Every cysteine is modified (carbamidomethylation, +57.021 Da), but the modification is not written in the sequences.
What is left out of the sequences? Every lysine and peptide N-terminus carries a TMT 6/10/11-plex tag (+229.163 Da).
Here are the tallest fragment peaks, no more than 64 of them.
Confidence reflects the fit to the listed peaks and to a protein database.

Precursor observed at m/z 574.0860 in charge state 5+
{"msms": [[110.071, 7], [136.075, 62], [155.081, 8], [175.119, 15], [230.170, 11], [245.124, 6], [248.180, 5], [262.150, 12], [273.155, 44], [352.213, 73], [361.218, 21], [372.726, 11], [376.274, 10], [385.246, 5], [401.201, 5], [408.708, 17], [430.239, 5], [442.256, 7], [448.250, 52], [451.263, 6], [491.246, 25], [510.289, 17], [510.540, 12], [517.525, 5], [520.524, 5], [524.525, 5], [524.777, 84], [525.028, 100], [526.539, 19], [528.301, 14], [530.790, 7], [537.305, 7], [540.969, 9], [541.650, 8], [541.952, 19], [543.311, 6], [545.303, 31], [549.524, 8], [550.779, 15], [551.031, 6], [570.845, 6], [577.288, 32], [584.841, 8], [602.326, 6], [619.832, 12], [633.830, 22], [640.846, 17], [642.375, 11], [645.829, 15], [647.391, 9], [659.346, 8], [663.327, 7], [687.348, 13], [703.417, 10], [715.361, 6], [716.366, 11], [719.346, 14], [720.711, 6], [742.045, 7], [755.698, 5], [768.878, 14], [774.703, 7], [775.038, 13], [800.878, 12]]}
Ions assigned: 175.119 y_1 +R; 262.150 y_2 +S; 361.218 y_3 +V; 448.250 y_4 +S; 545.303 y_5 +P; 273.155 y_5^2; 602.326 y_6 +G; 659.346 y_7 +G; 716.366 y_8 +G; 645.829 y_13^2; 719.346 y_14^2 +M[Oxidation]; 800.878 y_15^2 +Y; 401.201 b_4^2; 577.288 b_8^2; 633.830 b_9^2 +I; 715.361 b_10^2 +Y; 663.327 b_15^3; 755.698 b_18^3 +YGG; 774.703 b_19^3 +G; 245.124 y_2-17; 430.239 y_4-18; 687.348 y_14-64^2; 768.878 y_15-64^2; 703.417 b_4-98; 352.213 b_4-98^2; 451.263 b_6-98^2; 491.246 b_6-18^2; 528.301 b_8-98^2; 584.841 b_9-98^2; 155.081 internal-PG; 110.071 imm. H; 136.075 imm. Y; 230.170 whole tag; 775.038 b_19^3+i
Likeliest peptide: RPHT[Phospho]PTPGIYM[Oxidation]GRPTYGGGPSVSR (prob. 0.98)
Formula: C119[13C]4H194N36[15N]O38PS; Calculated mass: 2865.3948 Da; Error: -0.4 ppm; Intensity explained: 57%; Cleavages seen: 14 of 23; Protein: Transformer-2 protein homolog alpha (tra2b, A0A8M2BEY8); Protein positions: 98-121; Taxon: Danio rerio; Observed mass: 2865.394 Da; Order taken from the database: R1-T4, P5-G8, G12-T15

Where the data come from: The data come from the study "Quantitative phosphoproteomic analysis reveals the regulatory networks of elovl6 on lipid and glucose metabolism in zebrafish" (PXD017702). This sample is of Danio rerio origin. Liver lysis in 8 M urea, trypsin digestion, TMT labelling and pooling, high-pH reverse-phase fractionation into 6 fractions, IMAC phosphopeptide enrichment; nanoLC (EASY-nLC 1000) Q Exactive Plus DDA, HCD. The sample: material: liver; extract: IMAC phosphopeptide enrichment; tmt mix: wild type and elovl6 knockout livers. Peptides were produced with trypsin as the protease. Which instrument and fragmentation? Q Exactive Plus and HCD.